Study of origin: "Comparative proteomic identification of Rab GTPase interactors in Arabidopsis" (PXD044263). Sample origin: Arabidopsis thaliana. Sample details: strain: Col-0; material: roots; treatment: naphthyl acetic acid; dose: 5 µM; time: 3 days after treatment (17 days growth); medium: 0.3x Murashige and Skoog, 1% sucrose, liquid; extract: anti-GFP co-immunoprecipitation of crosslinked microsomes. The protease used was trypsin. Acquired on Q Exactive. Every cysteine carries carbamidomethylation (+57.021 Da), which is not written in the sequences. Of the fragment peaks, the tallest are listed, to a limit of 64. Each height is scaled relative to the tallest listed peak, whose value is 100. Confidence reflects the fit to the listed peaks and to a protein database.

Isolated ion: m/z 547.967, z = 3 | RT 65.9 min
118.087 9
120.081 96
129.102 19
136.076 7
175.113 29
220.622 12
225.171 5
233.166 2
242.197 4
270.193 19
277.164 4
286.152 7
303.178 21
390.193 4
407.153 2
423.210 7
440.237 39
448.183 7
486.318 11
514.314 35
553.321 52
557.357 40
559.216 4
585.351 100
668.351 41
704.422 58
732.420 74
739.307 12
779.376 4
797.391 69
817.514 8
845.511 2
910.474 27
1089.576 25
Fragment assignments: 303.178 [y2]; 440.237 [y3]; 220.622 [y3^2+]; 553.321 [y4]; 277.164 [y4^2+]; 668.351 [y5]; 797.391 [y6]; 910.474 [y7]; 270.193 [b2]; 514.314 [b4]; 585.351 [b5]; 732.420 [b6]; 845.511 [b7]; 1089.576 [b9]; 286.152 [y2-NH3]; 423.210 [y3-NH3]; 779.376 [y6-H2O]; 390.193 [y6-H2O^2+]; 242.197 [a2]; 486.318 [a4]; 557.357 [a5]; 704.422 [a6]; 817.514 [a7]; 120.081 [Imm-F]
Peptide call: RIPFAFLEDIHQR (confidence 0.99)
Modified residues: none | Formula: C76H116N22O19 | From protein: Vesicle-associated membrane protein 711 (VAMP711, O49377) | Protein positions: 74-86 | Organism: Arabidopsis thaliana | Neutral mass: 1640.879 Da